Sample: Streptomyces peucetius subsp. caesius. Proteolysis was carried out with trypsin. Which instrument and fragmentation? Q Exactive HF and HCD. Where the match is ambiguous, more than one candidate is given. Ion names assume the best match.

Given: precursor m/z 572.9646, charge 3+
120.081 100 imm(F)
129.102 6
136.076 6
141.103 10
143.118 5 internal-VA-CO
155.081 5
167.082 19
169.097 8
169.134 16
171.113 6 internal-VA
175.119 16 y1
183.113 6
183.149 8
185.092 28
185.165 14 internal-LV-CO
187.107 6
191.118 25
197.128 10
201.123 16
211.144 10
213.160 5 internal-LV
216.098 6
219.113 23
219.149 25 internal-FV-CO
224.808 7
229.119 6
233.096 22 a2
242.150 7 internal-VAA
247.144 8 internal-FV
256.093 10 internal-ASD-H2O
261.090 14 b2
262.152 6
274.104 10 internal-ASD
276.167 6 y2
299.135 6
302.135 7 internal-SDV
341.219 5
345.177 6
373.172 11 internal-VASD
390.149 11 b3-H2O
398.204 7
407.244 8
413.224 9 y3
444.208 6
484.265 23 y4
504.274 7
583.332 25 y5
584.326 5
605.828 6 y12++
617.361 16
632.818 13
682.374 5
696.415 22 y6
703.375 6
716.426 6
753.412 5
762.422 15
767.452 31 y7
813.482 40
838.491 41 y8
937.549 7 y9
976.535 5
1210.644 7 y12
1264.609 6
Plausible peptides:
1. EMFVASDVAALVAHTR - 0.99
Explained intensity: 53% | Protein match: Glutamine--fructose-6-phosphate aminotransferase [isomerizing] (glmS, A0ABY6I5J6) | Protein positions: 187-202 | Taxon: Streptomyces peucetius | Order not fixed by the main ion series: E1-M2, F3-V4, A5-D7